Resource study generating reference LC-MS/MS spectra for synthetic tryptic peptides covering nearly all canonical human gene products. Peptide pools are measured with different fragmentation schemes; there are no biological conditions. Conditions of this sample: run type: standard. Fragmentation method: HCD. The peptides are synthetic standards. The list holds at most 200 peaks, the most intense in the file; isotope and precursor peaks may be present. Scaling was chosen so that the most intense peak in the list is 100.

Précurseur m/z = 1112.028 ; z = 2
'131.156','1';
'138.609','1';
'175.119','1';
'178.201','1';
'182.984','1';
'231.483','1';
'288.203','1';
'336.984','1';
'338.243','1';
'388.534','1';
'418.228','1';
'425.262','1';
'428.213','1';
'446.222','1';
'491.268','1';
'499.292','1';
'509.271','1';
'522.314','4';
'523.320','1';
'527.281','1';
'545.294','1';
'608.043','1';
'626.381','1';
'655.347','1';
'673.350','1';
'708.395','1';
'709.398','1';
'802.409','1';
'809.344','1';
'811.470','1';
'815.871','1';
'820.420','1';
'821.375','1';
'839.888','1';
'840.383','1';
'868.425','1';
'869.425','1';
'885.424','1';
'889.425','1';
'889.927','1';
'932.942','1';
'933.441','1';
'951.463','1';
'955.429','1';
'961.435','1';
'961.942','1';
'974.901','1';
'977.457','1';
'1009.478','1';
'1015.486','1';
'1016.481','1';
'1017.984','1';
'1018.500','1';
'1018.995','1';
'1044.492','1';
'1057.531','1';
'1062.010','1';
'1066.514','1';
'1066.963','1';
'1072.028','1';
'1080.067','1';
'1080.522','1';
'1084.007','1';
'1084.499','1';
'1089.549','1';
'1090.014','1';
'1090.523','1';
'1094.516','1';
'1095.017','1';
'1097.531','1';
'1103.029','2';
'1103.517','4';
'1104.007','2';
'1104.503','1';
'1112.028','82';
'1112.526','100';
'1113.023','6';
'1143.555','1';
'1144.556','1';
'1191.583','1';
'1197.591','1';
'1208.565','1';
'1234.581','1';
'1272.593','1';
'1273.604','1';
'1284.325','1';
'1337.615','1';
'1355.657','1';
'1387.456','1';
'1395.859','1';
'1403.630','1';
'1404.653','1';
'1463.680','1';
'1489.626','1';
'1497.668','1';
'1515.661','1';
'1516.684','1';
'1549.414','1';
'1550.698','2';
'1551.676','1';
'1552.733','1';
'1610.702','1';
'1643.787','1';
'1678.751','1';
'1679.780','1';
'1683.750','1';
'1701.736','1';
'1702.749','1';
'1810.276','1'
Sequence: TSLGSVQFMEQFC(+57.02)WPHLR, very high
Mods: carbamidomethylation on C13
Theoretical neutral mass: 2222.0401 Da
Measured neutral mass: 2222.041 Da
Stretches of unproven order: T1-S2
Peaks accounted for: 175.119: y1 | 288.203: y2 | 425.262: y3 | 522.314: y4 | 708.395: y5 | 868.425: y6 | 1015.486: y7 | 1143.555: y8 | 1272.593: y9 | 1403.630: y10 | 1550.698: y11 | 1678.751: y12 | 839.888: y12 2+ | 889.425: y13 2+ | 932.942: y14 2+ | 961.435: y15 2+ | 1017.984: y16 2+ | 446.222: b5 | 545.294: b6 | 673.350: b7 | 820.420: b8 | 951.463: b9 | 1208.565: b11 | 1515.661: b13 | 1701.736: b14 | 1009.478: y16-NH3 2+ | 428.213: b5-H2O | 527.281: b6-H2O | 655.347: b7-H2O | 802.409: b8-H2O | 933.441: b9-H2O | 1337.615: b12-H2O | 1497.668: b13-H2O | 1683.750: b14-H2O | 418.228: a5 | 1103.029: p-H2O 2+ | 1103.517: p-NH3 2+ | 1112.028: p 2+ | 523.320: y4 M+1 | 709.398: y5 M+1 | 840.383: y12 2+ M+1 | 869.425: y6 M+1 | 889.927: y13 2+ M+1 | 961.942: y15 2+ M+1 | 1016.481: y7 M+1 | 1112.526: p 2+ M+1 | 1113.023: p 2+ M+2 | 1144.556: y8 M+1 | 1273.604: y9 M+1 | 1702.749: b14 M+1